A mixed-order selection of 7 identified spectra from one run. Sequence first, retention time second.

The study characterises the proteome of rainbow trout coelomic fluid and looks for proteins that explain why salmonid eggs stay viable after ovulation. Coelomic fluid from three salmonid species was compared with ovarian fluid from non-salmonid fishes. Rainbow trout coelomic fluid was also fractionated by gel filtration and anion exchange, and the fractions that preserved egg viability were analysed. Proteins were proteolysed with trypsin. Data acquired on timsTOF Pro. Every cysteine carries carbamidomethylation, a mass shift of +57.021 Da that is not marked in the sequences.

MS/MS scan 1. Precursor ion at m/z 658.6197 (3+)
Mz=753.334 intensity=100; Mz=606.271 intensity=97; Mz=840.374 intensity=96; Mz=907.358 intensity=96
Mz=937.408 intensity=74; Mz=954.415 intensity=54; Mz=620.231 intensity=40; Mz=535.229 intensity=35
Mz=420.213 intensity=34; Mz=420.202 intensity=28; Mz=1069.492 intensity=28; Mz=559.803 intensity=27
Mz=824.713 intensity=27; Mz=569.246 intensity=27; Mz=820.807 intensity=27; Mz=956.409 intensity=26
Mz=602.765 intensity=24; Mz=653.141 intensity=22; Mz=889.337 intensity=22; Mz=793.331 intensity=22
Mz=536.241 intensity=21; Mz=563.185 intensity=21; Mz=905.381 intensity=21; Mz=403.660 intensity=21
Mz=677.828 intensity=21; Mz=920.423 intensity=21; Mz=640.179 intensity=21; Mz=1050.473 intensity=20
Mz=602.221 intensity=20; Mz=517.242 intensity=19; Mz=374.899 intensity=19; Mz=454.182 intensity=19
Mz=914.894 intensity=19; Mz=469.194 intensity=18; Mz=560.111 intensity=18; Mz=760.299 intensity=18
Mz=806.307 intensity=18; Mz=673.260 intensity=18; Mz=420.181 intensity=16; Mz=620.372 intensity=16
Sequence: DKCDTWTINSFADGESK
Estimated probability: 0.99
Peak identities: 420.213 is y4; 535.229 is y5; 606.271 is y6; 753.334 is y7; 840.374 is y8; 954.415 is y9; 677.828 is y12²⁺; 620.231 is b5; 806.307 is b6; 403.660 is b6²⁺; 907.358 is b7; 454.182 is b7²⁺; 937.408 is y9-NH3; 469.194 is y9-NH3²⁺; 1050.473 is y10-NH3; 602.221 is b5-H2O; 889.337 is b7-H2O; 905.381 is b16-H2O²⁺
Elution time: 55.1 minutes

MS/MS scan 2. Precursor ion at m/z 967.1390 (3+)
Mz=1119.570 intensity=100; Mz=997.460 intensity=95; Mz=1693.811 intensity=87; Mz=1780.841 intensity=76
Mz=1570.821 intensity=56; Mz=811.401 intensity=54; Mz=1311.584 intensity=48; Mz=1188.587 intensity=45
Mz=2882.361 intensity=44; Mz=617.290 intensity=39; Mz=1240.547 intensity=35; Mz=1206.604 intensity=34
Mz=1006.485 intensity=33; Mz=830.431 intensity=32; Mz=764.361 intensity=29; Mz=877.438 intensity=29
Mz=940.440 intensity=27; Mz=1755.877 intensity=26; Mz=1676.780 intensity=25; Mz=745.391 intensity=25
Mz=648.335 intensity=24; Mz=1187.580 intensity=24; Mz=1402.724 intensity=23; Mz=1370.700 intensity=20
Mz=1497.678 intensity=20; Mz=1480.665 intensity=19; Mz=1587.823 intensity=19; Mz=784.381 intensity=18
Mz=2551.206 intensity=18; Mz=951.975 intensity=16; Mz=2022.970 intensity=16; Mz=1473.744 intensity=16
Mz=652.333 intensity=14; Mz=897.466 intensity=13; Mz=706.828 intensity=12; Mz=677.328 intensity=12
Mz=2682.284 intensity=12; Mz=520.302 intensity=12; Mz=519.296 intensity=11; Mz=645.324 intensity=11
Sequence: LSPDGFFLEISPVSVANEGEYECVIK
Estimated probability: 0.99
Peak identities: 519.296 is y4; 648.335 is y5; 811.401 is y6; 940.440 is y7; 997.460 is y8; 1240.547 is y10; 1311.584 is y11; 1497.678 is y13; 1693.811 is y15; 1780.841 is y16; 2022.970 is y18; 617.290 is b6; 764.361 is b7; 877.438 is b8; 1006.485 is b9; 1119.570 is b10; 1206.604 is b11; 1402.724 is b13; 1480.665 is y13-NH3; 1676.780 is y15-NH3; 2682.284 is y24-NH3; 1188.587 is b11-H2O; 1570.821 is b15-H2O; 1755.877 is b17-H2O; 677.328 is int PDGFFL
Elution time: 95.7 minutes

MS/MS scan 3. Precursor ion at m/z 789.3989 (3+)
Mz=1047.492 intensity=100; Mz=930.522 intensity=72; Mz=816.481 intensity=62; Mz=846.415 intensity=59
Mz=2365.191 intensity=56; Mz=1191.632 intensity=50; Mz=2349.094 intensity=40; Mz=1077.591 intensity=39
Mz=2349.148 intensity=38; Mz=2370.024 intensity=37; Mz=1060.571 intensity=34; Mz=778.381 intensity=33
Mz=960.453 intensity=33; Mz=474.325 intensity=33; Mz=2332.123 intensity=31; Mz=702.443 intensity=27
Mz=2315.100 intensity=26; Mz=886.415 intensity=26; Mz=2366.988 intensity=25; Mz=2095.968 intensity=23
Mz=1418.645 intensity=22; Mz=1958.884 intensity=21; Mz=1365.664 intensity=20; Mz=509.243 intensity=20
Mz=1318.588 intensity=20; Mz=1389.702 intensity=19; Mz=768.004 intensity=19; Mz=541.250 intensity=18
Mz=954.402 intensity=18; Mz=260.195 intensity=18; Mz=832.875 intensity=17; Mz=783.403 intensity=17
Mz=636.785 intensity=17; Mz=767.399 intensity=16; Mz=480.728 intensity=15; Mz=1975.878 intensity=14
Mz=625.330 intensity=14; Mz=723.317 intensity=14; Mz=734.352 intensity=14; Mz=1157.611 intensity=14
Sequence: AITHPYYNSQNFNNDITLLK
Estimated probability: 0.99
Peak identities: 260.195 is y2; 474.325 is y4; 702.443 is y6; 816.481 is y7; 930.522 is y8; 1077.591 is y9; 1191.632 is y10; 846.415 is b7; 960.453 is b8; 480.728 is b8²⁺; 1047.492 is b9; 832.875 is b14²⁺; 1060.571 is y9-NH3; 1389.702 is y12-NH3; 636.785 is b11-NH3²⁺; 1418.645 is b12-H2O; 1975.878 is b17-H2O
Elution time: 65.2 minutes

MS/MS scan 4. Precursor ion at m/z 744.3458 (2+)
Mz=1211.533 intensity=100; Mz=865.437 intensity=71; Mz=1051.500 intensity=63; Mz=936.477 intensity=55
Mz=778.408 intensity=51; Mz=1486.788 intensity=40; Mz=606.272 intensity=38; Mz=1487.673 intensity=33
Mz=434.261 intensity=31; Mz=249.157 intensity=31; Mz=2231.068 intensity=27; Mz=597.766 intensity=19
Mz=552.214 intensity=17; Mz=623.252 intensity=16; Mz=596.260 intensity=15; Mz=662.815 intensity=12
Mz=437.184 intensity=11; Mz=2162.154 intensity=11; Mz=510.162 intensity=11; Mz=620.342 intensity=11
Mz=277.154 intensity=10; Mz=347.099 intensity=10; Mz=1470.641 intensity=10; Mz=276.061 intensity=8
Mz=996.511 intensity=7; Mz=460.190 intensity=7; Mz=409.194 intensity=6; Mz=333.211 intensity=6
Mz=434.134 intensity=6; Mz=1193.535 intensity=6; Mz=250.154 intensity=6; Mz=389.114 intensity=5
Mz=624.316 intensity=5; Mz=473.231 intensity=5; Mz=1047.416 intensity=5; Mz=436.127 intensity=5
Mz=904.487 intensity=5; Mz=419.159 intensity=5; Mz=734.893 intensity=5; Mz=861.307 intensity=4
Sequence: YICDASGTWTSVK
Estimated probability: 0.99
Peak identities: 333.211 is y3; 434.261 is y4; 620.342 is y5; 778.408 is y7; 865.437 is y8; 936.477 is y9; 1051.500 is y10; 1211.533 is y11; 606.272 is y11²⁺; 662.815 is y12²⁺; 277.154 is b2; 437.184 is b3; 552.214 is b4; 623.252 is b5; 1193.535 is y11-H2O; 597.766 is y11-NH3²⁺; 249.157 is a2; 409.194 is a3; 1487.673 is precursor; 347.099 is int CDA; 434.134 is int CDAS
Elution time: 44.4 minutes

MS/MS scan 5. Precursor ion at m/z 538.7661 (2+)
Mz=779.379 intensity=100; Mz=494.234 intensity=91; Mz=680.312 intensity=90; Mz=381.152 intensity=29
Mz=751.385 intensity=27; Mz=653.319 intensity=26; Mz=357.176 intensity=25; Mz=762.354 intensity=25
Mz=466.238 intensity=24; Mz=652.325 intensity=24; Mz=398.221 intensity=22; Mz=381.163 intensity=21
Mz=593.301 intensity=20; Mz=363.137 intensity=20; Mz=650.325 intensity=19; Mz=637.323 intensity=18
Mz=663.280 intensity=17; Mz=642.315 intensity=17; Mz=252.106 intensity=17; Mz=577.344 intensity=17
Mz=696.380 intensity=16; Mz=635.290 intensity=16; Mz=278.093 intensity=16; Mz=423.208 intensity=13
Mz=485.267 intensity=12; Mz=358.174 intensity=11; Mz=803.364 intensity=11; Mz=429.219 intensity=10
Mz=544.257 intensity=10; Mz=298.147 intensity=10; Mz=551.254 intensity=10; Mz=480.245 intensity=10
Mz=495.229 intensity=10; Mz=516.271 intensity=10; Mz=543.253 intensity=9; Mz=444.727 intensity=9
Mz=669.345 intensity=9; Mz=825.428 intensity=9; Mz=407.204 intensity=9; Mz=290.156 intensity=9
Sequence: HNEIWVHAA
Estimated probability: 0.95
Peak identities: 298.147 is y3; 696.380 is y6; 825.428 is y7; 252.106 is b2; 381.152 is b3; 494.234 is b4; 680.312 is b5; 779.379 is b6; 363.137 is b3-H2O; 663.280 is b5-NH3; 762.354 is b6-NH3; 466.238 is a4; 751.385 is a6; 357.176 is int NEI; 543.253 is int NEIW
Elution time: 23.3 minutes

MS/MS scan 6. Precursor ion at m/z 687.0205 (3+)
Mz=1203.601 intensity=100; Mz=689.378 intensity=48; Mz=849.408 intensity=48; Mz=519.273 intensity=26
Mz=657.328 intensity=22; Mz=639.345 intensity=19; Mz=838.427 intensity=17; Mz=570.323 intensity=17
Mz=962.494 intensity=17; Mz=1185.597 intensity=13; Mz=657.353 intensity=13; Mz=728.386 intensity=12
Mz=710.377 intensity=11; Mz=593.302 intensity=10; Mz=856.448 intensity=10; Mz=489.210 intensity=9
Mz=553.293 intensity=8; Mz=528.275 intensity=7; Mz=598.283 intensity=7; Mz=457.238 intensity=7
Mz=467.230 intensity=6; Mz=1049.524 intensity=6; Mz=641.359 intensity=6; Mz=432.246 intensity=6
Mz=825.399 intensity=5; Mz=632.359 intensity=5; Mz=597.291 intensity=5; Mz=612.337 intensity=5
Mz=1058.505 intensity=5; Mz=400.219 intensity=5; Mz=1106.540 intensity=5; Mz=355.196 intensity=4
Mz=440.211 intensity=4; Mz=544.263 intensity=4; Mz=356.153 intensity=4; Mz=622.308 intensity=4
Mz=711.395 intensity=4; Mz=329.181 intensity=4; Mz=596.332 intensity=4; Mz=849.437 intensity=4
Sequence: NTLQLSAQPGSLCGLSAVDK
Estimated probability: 0.99
Peak identities: 432.246 is y4; 519.273 is y5; 632.359 is y6; 689.378 is y7; 849.408 is y8; 962.494 is y9; 1049.524 is y10; 1106.540 is y11; 1203.601 is y12; 329.181 is b3; 457.238 is b4; 570.323 is b5; 657.353 is b6; 728.386 is b7; 856.448 is b8; 1185.597 is y12-H2O; 593.302 is y12-H2O²⁺; 657.328 is y13-H2O²⁺; 440.211 is b4-NH3; 553.293 is b5-NH3; 639.345 is b6-H2O; 710.377 is b7-H2O; 355.196 is int PGSL; 400.219 is int QLSA
Elution time: 68.0 minutes

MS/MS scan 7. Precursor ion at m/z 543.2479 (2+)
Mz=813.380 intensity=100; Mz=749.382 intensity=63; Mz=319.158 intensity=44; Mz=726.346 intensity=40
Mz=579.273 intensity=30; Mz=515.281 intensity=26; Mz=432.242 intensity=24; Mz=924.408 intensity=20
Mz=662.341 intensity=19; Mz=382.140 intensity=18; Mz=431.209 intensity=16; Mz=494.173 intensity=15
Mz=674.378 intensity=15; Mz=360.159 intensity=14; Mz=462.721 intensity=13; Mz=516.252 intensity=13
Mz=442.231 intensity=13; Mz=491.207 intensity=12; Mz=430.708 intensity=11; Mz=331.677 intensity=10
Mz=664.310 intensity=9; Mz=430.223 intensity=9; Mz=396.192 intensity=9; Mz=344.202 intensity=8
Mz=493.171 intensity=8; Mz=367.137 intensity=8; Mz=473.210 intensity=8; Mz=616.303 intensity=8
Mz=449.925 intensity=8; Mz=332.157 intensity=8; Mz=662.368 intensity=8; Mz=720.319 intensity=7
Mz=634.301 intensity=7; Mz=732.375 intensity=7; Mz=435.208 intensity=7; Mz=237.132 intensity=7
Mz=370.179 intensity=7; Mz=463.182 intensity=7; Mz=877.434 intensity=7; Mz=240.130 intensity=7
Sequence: SGQSFM(+15.99)IDGK
Estimated probability: 0.99
Peak identities: 319.158 is y3; 432.242 is y4; 579.273 is y5; 726.346 is y6; 813.380 is y7; 515.281 is y5-CH4SO; 662.341 is y6-CH4SO; 877.434 is y8-CH4SO; 924.408 is y8-NH3; 491.207 is y9-NH3²⁺; 382.140 is int SFM(+15.99)
Elution time: 22.1 minutes